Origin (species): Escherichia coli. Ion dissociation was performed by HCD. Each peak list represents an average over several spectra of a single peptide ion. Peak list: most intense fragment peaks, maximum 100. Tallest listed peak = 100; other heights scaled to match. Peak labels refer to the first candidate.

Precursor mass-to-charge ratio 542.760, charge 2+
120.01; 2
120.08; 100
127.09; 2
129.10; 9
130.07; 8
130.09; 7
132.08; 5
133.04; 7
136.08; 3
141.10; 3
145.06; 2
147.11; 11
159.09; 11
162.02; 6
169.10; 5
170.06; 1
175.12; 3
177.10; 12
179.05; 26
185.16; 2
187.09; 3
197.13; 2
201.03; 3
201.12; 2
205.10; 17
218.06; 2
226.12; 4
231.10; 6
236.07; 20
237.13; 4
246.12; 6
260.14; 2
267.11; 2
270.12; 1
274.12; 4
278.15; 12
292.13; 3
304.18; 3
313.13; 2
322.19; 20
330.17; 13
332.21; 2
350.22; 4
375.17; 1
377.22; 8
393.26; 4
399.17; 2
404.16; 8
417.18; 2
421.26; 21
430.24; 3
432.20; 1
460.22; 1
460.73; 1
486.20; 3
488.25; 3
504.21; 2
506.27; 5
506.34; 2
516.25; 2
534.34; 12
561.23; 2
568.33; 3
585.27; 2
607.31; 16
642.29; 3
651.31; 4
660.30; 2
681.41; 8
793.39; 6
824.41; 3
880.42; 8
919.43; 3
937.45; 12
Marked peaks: 147.11 (y1 +K); 278.15 (y2 +M); 377.22 (y3 +V); 506.27 (y4 +E); 607.31 (y5 +T); 793.39 (y6 +W); 880.42 (y7 +S); 937.45 (y8 +G); 205.10 (b2 +FG); 292.13 (b3 +S); 129.10 (y1-H2O); 130.09 (y1-NH3); 260.14 (y2-H2O); 488.25 (y4-H2O); 919.43 (y8-H2O); 460.22 (y8-H2O²⁺); 187.09 (b2-H2O); 274.12 (b3-H2O); 177.10 (a2); 145.06 (internal GS); 231.10 (internal TE); 330.17 (internal TEV); 375.17 (internal SWT); 399.17 (internal WTE-H2O); 417.18 (internal WTE); 504.21 (internal SWTE); 516.25 (internal WTEV); 120.08 (immonium F); 159.09 (immonium W); 460.73 (y8-H2O²⁺+i)
Best match: FGSWTEVMK 0.99
Modifications: none | Chemical formula: C50H73N11O14S | Theoretical neutral mass: 1083.5059 Da | Bonds covered: 8 of 8 | Residues whose order the peaks leave open: none